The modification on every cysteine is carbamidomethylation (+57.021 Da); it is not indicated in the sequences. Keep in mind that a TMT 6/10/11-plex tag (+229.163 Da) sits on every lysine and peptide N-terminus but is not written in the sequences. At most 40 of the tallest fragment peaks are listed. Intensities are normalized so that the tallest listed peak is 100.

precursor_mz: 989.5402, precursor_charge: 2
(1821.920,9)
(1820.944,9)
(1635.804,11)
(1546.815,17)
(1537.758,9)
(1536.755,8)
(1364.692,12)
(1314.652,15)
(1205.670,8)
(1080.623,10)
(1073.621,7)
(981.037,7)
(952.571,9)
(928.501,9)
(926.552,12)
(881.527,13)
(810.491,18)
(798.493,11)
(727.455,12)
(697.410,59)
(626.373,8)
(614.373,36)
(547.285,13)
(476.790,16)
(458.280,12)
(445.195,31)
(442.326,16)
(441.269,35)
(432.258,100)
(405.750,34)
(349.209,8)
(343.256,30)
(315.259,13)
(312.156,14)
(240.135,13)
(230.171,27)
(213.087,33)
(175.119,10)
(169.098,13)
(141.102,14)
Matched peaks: 175.119: y1 +R, 432.258: y4 +GLS, 547.285: y5 +N[Deamidated], 1364.692: y12, 1536.755: y14 +GD, 1635.804: y15 +V, 343.256: b1 +I, 442.326: b2 +V, 614.373: b4 +GD, 727.455: b5 +L, 798.493: b6 +A, 926.552: b7 +Q, 1073.621: b8 +F, 1546.815: b12, 315.259: a1, 230.171: whole tag, 1537.758: y14 iso1
Likeliest peptide: IVGDLAQFMVQN[Deamidated]GLSR
Confidence in the match: high
Other contenders: none close
Chemical formula: C84[13C]4H145N22[15N]O26S
Calculated monoisotopic mass: 1977.0556 Da
Precursor error: +5.2 ppm
Intensity explained: 46%
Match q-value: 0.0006
Organism: Rattus norvegicus
Stretches of unproven order: G3-D4, M9-Q11, G13-S15

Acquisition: The sample was prepared from Rattus norvegicus. Experimental condition: material: adenohypophysis; multiplexed conditions: negative control and GnRH (gonadorelin) treated. Proteins were cut into peptides with trypsin. These are HCD spectra acquired on Q Exactive HF.